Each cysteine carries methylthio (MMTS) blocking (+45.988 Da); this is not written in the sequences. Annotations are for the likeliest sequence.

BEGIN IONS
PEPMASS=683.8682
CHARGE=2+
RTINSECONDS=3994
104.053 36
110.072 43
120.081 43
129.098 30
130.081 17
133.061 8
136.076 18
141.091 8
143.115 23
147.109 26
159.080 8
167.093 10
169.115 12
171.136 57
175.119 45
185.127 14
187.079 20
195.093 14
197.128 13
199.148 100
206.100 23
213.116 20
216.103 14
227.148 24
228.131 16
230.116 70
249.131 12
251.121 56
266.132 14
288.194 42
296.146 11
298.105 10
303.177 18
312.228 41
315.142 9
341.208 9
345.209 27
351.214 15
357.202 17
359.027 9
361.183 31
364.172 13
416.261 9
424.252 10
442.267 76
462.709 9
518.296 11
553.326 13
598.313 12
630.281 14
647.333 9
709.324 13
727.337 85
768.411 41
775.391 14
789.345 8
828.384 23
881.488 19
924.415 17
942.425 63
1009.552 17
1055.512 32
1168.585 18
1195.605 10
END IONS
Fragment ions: 727.337 is y7, 442.267 is int(LLNT), 942.425 is y9, 175.119 is y1, 312.228 is b3, 1055.512 is y10, 361.183 is y3, 828.384 is y8, 1168.585 is y11, 924.415 is y9-H2O, 630.281 is y6, 709.324 is y7-H2O, 364.172 is y7++, 462.709 is y9-H2O++
Candidates, best first:
1. VVLLNTPPGDGER - 99%
Formula: C59H99N17O20; Calculated mass: 1365.7252 Da; Share of listed intensity explained: 31%; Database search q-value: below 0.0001; From protein: Putative hydroxypyruvate isomerase (HYI, A0A8V0ZK35); Protein's organism: Gallus gallus; Precursor neutral mass: 1365.722 Da; Order not fixed by the main ion series: P8-D10, G11-E12

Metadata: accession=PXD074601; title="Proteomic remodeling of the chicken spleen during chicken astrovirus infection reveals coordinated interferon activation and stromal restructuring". Sample: Gallus gallus. Experimental condition: strain: specific-pathogen-free White Leghorn; material: spleen; time: 4 days post-infection. The protease here was trypsin. Measured on Q Exactive.